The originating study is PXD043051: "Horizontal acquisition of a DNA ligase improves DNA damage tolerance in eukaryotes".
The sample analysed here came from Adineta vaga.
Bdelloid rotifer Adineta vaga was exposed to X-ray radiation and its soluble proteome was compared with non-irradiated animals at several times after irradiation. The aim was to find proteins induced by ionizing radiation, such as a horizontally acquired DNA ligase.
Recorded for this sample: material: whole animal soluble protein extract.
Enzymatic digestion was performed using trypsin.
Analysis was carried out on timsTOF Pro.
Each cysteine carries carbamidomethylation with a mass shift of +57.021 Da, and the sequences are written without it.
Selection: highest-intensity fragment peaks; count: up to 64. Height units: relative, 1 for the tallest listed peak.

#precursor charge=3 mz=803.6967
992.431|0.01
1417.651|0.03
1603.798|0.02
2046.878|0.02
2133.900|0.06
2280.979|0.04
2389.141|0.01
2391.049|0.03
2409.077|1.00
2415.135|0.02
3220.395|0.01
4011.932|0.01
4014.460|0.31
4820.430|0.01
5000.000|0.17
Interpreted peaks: b10 992.431, y11 1417.651, y18 2046.878, y19 2133.900, y20 2280.979, p 2409.077
Candidate peptides:
1. KFSGGLGDDDDREDDNQAWLR (0.60)
2. anything else (0.40)
Neutral mass: 2408.068 Da